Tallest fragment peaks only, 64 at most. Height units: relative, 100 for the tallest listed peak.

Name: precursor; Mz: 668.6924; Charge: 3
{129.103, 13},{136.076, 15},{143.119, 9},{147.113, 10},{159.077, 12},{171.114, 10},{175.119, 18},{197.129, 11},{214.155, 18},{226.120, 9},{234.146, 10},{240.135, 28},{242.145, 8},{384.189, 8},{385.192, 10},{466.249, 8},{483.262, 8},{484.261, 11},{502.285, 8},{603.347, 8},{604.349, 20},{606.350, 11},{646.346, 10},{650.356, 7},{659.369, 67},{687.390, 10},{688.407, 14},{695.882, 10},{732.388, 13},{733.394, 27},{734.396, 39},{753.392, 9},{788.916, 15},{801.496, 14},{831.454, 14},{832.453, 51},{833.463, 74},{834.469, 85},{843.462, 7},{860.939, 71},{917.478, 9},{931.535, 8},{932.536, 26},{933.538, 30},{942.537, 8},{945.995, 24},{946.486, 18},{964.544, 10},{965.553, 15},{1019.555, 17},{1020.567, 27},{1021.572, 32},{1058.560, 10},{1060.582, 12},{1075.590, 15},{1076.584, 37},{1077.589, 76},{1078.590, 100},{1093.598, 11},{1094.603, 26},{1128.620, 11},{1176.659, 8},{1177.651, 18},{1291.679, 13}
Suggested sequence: LGIGSADVYWVRPDQISK
Confidence: 99%
Other candidates: none
Mods: none
Molecular formula: C91H142N24O27
Error: +3.9 ppm
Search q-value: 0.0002
Species: Methanococcus maripaludis
Measured neutral mass: 2003.055 Da
Order taken from the database: G4-S5, R12-I16
Fragment assignments:
129.103: y1-H2O
136.076: Imm-Y
143.119: a2
147.113: y1
171.114: b2
234.146: y2
646.346: y10 2+
650.356: b12-H2O 2+
695.882: y11 2+
753.392: y12 2+
788.916: y13 2+
843.462: y7
860.939: y15 2+
917.478: y16 2+
942.537: y8
945.995: y17 2+
1128.620: y9
1291.679: y10

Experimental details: The study's record names Nitratidesulfovibrio vulgaris str. Hildenborough and Methanococcus maripaludis S2. Conditions of this sample: treatment: monoculture; material: whole cells; medium: CCMA medium, anaerobic, 37 °C; time: stationary phase. The proteins were cleaved with trypsin. Precursors were fragmented using HCD; instrument: Orbitrap Exploris 480.